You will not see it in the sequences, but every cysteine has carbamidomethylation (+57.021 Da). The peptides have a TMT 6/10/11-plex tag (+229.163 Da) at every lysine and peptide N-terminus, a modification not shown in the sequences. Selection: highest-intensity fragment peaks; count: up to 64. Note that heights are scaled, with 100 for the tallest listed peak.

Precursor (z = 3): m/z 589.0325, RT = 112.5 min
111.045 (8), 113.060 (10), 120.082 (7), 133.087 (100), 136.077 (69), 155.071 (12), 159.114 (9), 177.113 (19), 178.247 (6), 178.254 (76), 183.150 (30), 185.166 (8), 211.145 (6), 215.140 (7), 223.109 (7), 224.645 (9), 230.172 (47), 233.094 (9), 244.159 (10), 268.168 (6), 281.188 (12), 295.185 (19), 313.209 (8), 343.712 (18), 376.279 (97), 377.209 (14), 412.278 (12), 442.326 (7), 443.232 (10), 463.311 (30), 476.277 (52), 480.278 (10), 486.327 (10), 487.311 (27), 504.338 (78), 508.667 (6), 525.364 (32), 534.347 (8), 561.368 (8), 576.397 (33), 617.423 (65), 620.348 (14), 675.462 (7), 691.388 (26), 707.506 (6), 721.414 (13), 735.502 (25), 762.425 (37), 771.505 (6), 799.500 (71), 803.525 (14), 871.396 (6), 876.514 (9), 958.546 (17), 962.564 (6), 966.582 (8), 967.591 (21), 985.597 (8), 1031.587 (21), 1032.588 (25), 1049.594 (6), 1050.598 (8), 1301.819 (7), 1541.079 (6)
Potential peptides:
#1 M[Oxidation]VLPIYSVLQK, secure
Modified residues: oxidation on M1 | Elemental formula: C77[13C]8H143N15[15N]2O20S | Bonds covered: 8 of 10 | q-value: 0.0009 | Species: Desulfitobacterium hafniense | Observed mass: 1764.076 Da | Order not fixed by the main ion series: L3-I5
Peak assignments:
| m/z | ion |
|---|---|
| 376.28 | y1 |
| 504.34 | y2 |
| 799.50 | b5 |
| 136.08 | immonium Y |
| 617.42 | y3 |
| 476.28 | b2 |
| 230.17 | intact tag |
| 525.36 | b3-CH4SO |
| 487.31 | y2-NH3 |
| 735.50 | b5-CH4SO |
| 1032.59 | b7-H2O M+1 |
| 1031.59 | b7-H2O |
| 377.21 | b1 |
| 803.53 | y5 |
| 412.28 | b2-CH4SO |
| 244.16 | y2-NH3^2+ |
| 486.33 | y2-H2O |
| 561.37 | a3 |
| 985.60 | b7-CH4SO |
| 1050.60 | b7 M+1 |
| 966.58 | y6 |
| 1049.59 | b7 |
| 771.51 | a5 |
| 962.56 | b6 |

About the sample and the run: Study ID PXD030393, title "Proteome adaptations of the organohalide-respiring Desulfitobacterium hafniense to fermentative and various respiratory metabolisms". The sample under study is from Desulfitobacterium hafniense DCB-2. Experimental condition: strain: DCB-2; material: cells; extract: OFF-Gel peptide fraction; fraction: 12. The protease here was trypsin. Instrument: Orbitrap Fusion Lumos (fragmentation by HCD).